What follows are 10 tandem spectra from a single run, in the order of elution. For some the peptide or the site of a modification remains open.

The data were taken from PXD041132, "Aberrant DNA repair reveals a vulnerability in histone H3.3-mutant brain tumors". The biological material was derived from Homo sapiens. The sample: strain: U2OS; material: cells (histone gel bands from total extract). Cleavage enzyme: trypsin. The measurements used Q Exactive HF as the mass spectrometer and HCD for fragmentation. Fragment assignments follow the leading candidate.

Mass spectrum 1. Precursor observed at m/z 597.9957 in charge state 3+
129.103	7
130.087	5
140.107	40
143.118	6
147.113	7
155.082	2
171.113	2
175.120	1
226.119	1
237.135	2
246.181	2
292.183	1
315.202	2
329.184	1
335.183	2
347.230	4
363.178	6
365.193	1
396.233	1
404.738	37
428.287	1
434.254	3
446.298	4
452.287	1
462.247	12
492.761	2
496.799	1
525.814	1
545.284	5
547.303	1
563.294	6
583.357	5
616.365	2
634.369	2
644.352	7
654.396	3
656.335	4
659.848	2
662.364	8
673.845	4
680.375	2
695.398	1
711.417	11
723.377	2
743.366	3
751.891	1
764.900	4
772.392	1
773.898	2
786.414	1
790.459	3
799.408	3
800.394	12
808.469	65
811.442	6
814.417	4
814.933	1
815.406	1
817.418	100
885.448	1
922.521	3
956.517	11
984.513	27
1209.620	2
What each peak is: 147.113: y1 +K; 246.181: y2 +V; 347.230: y3 +T; 446.298: y4 +V; 583.357: y5 +H; 292.183: y5++; 654.396: y6 +A; 711.417: y7 +G; 808.469: y8 +P; 404.738: y8++; 496.799: y9++ +K[Propionyl]; 811.442: y15++; 171.113: b2 +AV; 656.335: b6; 743.366: b7 +S; 800.394: b8 +G; 984.513: b9 +K[Propionyl]; 492.761: b9++; 1209.620: b12 +PGA; 673.845: b13++ +H; 723.377: b14++ +V; 773.898: b15++ +T; 129.103: y1-H2O; 130.087: y1-NH3; 428.287: y4-H2O; 790.459: y8-H2O; 764.900: b15-H2O++; 814.933: b16-NH3++; 143.118: a2; 772.392: a8; 956.517: a9; 155.082: internal-PG; 226.119: internal-PGA; 237.135: internal-HV; 329.184: internal-SGK[Propionyl]; 363.178: internal-PGAH; 365.193: internal-GAHV; 462.247: internal-PGAHV; 563.294: internal-PGAHVT
Rank 1: AVAREESGK[Propionyl]PGAHVTVK
P(correct): 0.90
Alternative assignments: none
Elemental formula: C77H130N24O25
Mass error: +0.8 ppm
Share of listed intensity explained: 59%

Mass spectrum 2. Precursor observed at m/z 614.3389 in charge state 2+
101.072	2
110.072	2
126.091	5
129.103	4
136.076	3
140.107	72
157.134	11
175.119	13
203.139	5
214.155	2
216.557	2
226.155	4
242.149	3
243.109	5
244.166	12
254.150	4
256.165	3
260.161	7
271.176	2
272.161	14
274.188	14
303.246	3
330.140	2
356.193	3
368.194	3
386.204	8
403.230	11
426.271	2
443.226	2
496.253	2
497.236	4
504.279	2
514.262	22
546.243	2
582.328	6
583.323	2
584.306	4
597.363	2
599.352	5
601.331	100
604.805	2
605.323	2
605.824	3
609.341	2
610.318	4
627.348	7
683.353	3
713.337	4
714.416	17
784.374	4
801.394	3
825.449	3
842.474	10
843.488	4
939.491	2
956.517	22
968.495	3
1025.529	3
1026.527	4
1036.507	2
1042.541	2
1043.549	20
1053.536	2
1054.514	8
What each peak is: 175.119: y1 +R; 274.188: y2 +V; 403.230: y3 +E; 504.279: y4 +T; 601.331: y5 +P; 714.416: y6 +I; 842.474: y7 +Q; 956.517: y8 +N; 1043.549: y9 +S; 272.161: b2 +K[Propionyl]S; 386.204: b3 +N; 514.262: b4 +Q; 627.348: b5 +I; 825.449: b7 +PT; 583.323: y5-H2O; 584.306: y5-NH3; 939.491: y8-NH3; 1025.529: y9-H2O; 1026.527: y9-NH3; 254.150: b2-H2O; 368.194: b3-H2O; 496.253: b4-H2O; 497.236: b4-NH3; 609.341: b5-H2O; 610.318: b5-NH3; 157.134: a1; 244.166: a2; 599.352: a5; 605.824: precursor-NH3++; 214.155: internal-QI-CO; 242.149: internal-QI; 243.109: internal-NQ; 330.140: internal-SNQ; 356.193: internal-NQI; 443.226: internal-SNQI; 101.072: Imm-Q
Rank 1: K[Propionyl]SNQIPTEVR
P(correct): 0.65
Alternative assignments: [Propionyl]-KSNQIPTEVR (prob. 0.25)

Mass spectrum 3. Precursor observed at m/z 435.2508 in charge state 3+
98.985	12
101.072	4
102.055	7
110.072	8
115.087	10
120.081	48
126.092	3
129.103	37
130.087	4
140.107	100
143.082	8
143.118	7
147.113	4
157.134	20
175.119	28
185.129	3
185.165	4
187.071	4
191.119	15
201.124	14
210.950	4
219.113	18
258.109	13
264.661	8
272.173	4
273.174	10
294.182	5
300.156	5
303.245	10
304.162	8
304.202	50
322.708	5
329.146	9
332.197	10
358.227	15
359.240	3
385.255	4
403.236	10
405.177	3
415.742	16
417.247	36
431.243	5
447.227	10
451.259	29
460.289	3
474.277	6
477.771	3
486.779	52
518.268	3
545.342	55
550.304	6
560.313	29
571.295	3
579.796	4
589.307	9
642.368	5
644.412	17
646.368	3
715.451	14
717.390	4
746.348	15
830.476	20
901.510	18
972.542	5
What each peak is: 175.119: y1 +R; 304.162: y2 +E; 417.247: y3 +L; 545.342: y4 +K; 273.174: y4++; 644.412: y5 +V; 322.708: y5++; 715.451: y6 +A; 358.227: y6++; 830.476: y7 +D; 415.742: y7++; 901.510: y8 +A; 451.259: y8++; 972.542: y9 +A; 486.779: y9++; 560.313: y10++ +F; 332.197: b2 +K[Propionyl]F; 403.236: b3 +A; 474.277: b4 +A; 264.661: y4-NH3++; 477.771: y9-H2O++; 571.295: b5-H2O; 157.134: a1; 304.202: a2; 115.087: internal-AA-CO; 143.082: internal-AA; 187.071: internal-AD; 191.119: internal-FA-CO; 219.113: internal-FA; 258.109: internal-AAD; 329.146: internal-AADA; 405.177: internal-FAAD; 102.055: Imm-E; 120.081: Imm-F
Rank 1: K[Propionyl]FAADAVKLER
P(correct): 0.90
Alternative assignments: none
Elemental formula: C59H98N16O17
Mass error: +0.8 ppm
Share of listed intensity explained: 66%

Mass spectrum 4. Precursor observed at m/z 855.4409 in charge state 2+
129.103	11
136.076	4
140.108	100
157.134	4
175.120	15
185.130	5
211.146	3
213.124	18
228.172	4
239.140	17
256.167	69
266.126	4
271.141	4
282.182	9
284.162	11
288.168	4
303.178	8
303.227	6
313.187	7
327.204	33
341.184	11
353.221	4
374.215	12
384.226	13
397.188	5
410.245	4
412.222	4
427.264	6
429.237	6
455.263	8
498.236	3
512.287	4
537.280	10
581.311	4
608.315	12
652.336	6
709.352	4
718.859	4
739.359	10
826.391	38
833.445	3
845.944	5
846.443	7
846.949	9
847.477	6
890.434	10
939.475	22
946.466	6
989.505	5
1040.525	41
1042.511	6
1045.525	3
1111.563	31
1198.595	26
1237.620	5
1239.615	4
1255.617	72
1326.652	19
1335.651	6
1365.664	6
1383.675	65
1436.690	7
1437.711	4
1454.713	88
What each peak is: 175.120: y1 +R; 303.178: y3 +GA; 374.215: y4 +A; 537.280: y5 +Y; 608.315: y6 +A; 739.359: y7 +M; 826.391: y8 +S; 939.475: y9 +L; 1040.525: y10 +T; 1111.563: y11 +A; 1198.595: y12 +S; 1255.617: y13 +G; 1326.652: y14 +A; 1383.675: y15 +G; 1454.713: y16 +A; 256.167: b2 +AK[Propionyl]; 327.204: b3 +A; 384.226: b4 +G; 455.263: b5 +A; 512.287: b6 +G; 1365.664: y15-H2O; 1436.690: y16-H2O; 718.859: y16-H2O++; 239.140: b2-NH3; 581.311: b7-H2O; 228.172: a2; 313.187: internal-K[Propionyl]AG; 136.076: Imm-Y
Rank 1: AK[Propionyl]AGAGSATLSMAYAGAR
P(correct): 0.90
Alternative assignments: none
Elemental formula: C72H120N22O24S
Mass error: +6.2 ppm
Share of listed intensity explained: 68%

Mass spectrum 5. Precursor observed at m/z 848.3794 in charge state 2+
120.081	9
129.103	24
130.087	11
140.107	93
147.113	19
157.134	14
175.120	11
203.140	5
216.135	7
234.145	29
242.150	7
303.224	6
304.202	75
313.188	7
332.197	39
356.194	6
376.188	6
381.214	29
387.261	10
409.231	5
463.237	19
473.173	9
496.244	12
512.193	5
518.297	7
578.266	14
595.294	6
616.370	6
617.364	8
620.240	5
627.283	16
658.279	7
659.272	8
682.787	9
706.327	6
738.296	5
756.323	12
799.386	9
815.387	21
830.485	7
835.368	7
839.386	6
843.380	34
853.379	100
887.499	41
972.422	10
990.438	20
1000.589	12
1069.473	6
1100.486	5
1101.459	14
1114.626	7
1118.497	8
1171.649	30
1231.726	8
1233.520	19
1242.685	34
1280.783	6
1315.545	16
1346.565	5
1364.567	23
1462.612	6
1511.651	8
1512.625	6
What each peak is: 147.113: y1 +K; 234.145: y2 +S; 381.214: y3 +F; 496.244: y4 +D; 627.283: y5 +M; 756.323: y6 +E; 853.379: y7 +P; 990.438: y8 +H; 1118.497: y9 +Q; 1233.520: y10 +D; 1364.567: y11 +M; 682.787: y11++; 1511.651: y12 +F; 332.197: b2 +K[Propionyl]F; 463.237: b3 +M; 578.266: b4 +D; 706.327: b5 +Q; 843.380: b6 +H; 1069.473: b8 +PE; 1315.545: b10 +MD; 658.279: b10++; 1462.612: b11 +F; 129.103: y1-H2O; 130.087: y1-NH3; 216.135: y2-H2O; 835.368: y7-H2O; 972.422: y8-H2O; 1100.486: y9-H2O; 1101.459: y9-NH3; 1346.565: y11-H2O; 157.134: a1; 304.202: a2; 815.387: a6; 839.386: precursor-H2O++; 473.173: internal-PEMD; 512.193: internal-MDQH; 620.240: internal-PEMDF; 120.081: Imm-F
Rank 1: K[Propionyl]FMDQHPEMDFSK
P(correct): 0.85
Alternative assignments: other (prob. 0.15)
Elemental formula: C75H110N18O23S2
Mass error: +0.6 ppm
Share of listed intensity explained: 66%

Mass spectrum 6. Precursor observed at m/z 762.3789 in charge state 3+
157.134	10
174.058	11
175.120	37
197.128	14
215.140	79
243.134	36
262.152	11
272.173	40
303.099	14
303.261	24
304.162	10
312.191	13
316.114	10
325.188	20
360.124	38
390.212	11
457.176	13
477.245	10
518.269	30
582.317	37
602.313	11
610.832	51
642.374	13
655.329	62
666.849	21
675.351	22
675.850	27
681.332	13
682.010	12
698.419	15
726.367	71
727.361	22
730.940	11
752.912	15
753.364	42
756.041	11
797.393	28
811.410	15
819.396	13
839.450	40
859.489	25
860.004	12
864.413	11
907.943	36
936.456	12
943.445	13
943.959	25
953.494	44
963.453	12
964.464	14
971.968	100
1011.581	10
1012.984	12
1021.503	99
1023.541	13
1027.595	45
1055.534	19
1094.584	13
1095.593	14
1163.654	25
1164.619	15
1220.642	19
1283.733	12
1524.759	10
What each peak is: 175.120: y1 +R; 304.162: y2 +E; 819.396: y6; 1055.534: y8 +HV; 864.413: y13++; 907.943: y14++ +S; 943.445: y15++ +A; 971.968: y16++ +G; 1021.503: y17++ +V; 681.332: y17+++; 243.134: b2 +EI; 655.329: y10-NH3++; 963.453: y16-NH3++; 1012.984: y17-NH3++; 215.140: a2; 756.041: precursor-H2O+++
Rank 1: EIVGASTNWRDHVK[Propionyl]AMEER isolated at M+1
P(correct): 0.90
Alternative assignments: none
Elemental formula: C97H154N30O32S
Share of listed intensity explained: 35%

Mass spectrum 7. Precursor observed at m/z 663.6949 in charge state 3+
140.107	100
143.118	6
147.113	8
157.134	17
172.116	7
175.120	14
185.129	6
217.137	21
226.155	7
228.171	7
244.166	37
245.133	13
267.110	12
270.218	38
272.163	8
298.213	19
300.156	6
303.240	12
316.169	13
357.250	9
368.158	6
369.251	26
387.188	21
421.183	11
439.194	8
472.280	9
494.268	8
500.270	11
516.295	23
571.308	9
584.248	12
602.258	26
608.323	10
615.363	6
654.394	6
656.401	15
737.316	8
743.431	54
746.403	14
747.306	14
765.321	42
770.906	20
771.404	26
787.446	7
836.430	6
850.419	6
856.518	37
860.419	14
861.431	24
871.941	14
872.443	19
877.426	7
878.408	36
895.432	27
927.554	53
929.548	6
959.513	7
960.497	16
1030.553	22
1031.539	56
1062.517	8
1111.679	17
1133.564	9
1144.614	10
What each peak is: 147.113: y1 +K; 244.166: y2 +P; 357.250: y3 +L; 472.280: y4 +D; 656.401: y5 +K[Propionyl]; 743.431: y6 +S; 856.518: y7 +L; 927.554: y8 +A; 1111.679: y9 +K[Propionyl]; 267.110: b2 +EH; 368.158: b3 +T; 439.194: b4 +A; 602.258: b5 +Y; 765.321: b6 +Y; 878.408: b7 +I; 1062.517: b8 +K[Propionyl]; 1133.564: b9 +A; 226.155: y2-H2O; 421.183: b4-H2O; 584.248: b5-H2O; 747.306: b6-H2O; 272.163: internal-ALS; 369.251: internal-IK[Propionyl]A; 387.188: internal-SK[Propionyl]D; 500.270: internal-LSK[Propionyl]D
Rank 1: EHTAYYIK[Propionyl]ALSK[Propionyl]DLPK
P(correct): 0.90
Alternative assignments: none
Elemental formula: C93H145N21O27
Mass error: +0.5 ppm
Share of listed intensity explained: 43%

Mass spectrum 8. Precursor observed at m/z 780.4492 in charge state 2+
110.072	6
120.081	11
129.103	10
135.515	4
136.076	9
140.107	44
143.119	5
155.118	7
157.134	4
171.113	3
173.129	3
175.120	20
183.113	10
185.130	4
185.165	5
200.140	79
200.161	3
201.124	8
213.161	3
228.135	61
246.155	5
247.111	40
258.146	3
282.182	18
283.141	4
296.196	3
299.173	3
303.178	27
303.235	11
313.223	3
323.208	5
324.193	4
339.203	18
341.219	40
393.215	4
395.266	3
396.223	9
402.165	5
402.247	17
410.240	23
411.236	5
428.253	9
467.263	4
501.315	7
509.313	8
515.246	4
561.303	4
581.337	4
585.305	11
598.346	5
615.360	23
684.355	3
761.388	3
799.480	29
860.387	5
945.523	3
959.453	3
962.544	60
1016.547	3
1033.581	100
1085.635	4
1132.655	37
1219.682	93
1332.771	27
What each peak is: 175.120: y1 +R; 246.155: y2 +A; 303.178: y3 +G; 402.247: y4 +V; 501.315: y5 +V; 615.360: y6 +N; 799.480: y7 +K[Propionyl]; 962.544: y8 +Y; 1033.581: y9 +A; 1132.655: y10 +V; 1219.682: y11 +S; 1332.771: y12 +L; 228.135: b2 +NL; 341.219: b3 +L; 428.253: b4 +S; 1016.547: y9-NH3; 323.208: b3-H2O; 324.193: b3-NH3; 410.240: b4-H2O; 509.313: b5-H2O; 581.337: b6-NH3; 200.140: a2; 313.223: a3; 143.119: internal-VA-CO; 171.113: internal-VA; 173.129: internal-LS-CO; 183.113: internal-LS-H2O; 201.124: internal-LS; 258.146: internal-SVA; 299.173: internal-K[Propionyl]N; 561.303: internal-YK[Propionyl]NV; 136.076: Imm-Y
Rank 1: NLLSVAYK[Propionyl]NVVGAR
P(correct): 0.90
Alternative assignments: none
Elemental formula: C70H118N20O20
Mass error: +0.5 ppm
Share of listed intensity explained: 73%

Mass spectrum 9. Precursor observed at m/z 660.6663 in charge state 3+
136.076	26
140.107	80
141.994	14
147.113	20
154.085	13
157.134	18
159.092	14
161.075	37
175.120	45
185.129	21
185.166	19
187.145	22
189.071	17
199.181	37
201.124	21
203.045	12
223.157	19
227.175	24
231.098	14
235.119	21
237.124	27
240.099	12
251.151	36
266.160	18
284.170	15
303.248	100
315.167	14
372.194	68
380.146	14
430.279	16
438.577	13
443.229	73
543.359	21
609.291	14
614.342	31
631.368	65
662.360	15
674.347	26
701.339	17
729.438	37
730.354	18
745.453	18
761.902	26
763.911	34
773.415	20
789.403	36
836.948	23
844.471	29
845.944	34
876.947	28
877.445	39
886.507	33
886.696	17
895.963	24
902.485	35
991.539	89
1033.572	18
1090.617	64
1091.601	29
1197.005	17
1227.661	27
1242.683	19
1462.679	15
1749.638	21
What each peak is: 175.120: y1 +R; 430.279: y3 +K[Propionyl]A; 543.359: y4 +I; 729.438: y5 +W; 844.471: y6 +D; 991.539: y7 +F; 1090.617: y8 +V; 1227.661: y9 +H; 614.342: y9++; 763.911: y12++ +DAL; 895.963: y14++ +TY; 189.071: b2 +GM; 662.360: y10-NH3++; 161.075: a2; 380.146: internal-TYD; 136.076: Imm-Y; 159.092: Imm-W
Rank 1: GMTYDALHVFDWIK[Propionyl]AR isolated at M+1
P(correct): 0.90
Alternative assignments: none
Elemental formula: C92H135N23O24S
Share of listed intensity explained: 29%

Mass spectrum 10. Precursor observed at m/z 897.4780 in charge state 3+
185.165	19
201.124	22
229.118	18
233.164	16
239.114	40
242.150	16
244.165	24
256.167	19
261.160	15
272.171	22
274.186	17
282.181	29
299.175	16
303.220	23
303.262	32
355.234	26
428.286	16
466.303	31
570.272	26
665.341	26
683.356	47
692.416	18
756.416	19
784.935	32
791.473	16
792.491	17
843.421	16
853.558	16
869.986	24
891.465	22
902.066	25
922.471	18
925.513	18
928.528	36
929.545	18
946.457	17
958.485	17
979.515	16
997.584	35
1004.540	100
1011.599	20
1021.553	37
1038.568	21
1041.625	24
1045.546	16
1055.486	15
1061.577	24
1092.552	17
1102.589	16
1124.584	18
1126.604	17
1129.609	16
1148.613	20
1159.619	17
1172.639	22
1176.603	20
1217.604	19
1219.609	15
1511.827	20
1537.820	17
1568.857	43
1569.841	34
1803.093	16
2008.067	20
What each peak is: 692.416: y5; 791.473: y6 +V; 928.528: y7 +H; 1041.625: y8 +L; 1172.639: y9 +M; 1511.827: y12 +PEL; 756.416: y12++; 1568.857: y13 +G; 784.935: y13++; 869.986: y15++ +GI; 2008.067: y18 +PGD; 1004.540: y18++; 1126.604: y20++ +MI; 239.114: b2 +HT; 570.272: b5 +VTM; 683.356: b6 +I; 665.341: b6-H2O; 1176.603: b22-NH3++; 891.465: precursor-H2O+++
Rank 1: HTVTMIPGDGIGPELMLHVK[Propionyl]SVFR
P(correct): 0.70
Alternative assignments: other (prob. 0.30)